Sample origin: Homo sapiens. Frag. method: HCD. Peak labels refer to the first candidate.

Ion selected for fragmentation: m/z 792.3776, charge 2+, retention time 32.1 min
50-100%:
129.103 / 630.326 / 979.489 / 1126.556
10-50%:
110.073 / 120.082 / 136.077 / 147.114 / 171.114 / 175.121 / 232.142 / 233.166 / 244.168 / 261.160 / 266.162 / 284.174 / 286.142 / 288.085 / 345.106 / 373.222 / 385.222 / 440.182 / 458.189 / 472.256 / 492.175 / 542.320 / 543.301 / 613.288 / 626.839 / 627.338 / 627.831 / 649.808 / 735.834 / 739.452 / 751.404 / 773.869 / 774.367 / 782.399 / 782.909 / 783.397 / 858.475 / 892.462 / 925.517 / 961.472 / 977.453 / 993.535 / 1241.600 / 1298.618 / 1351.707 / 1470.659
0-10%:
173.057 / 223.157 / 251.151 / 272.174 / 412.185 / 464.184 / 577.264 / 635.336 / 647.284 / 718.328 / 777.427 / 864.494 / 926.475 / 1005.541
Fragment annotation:
147.11 → y1
284.17 → y2
385.22 → y3
472.26 → y4
630.33 → y6
892.46 → y8
979.49 → y9
1126.56 → y10
1298.62 → y12
649.81 → y12++
1470.66 → y14
735.83 → y14++
171.11 → b2
286.14 → b3
458.19 → b5
129.10 → y1-H2O
266.16 → y2-H2O
961.47 → y9-H2O
440.18 → b5-H2O
173.06 → int. GN[+0.9840]
288.09 → int. N[+0.9840]GD
345.11 → int. GN[+0.9840]GD
110.07 → H immonium
120.08 → F immonium
136.08 → Y immonium
Best match: IGN[+0.9840]GDFSVYSASTHK (confidence 0.99)
Backbone bonds with an ion: 11 of 14; From protein: Hypoxia-inducible factor 1-alpha inhibitor (HIF1AN, Q9NWT6); Taxon: Homo sapiens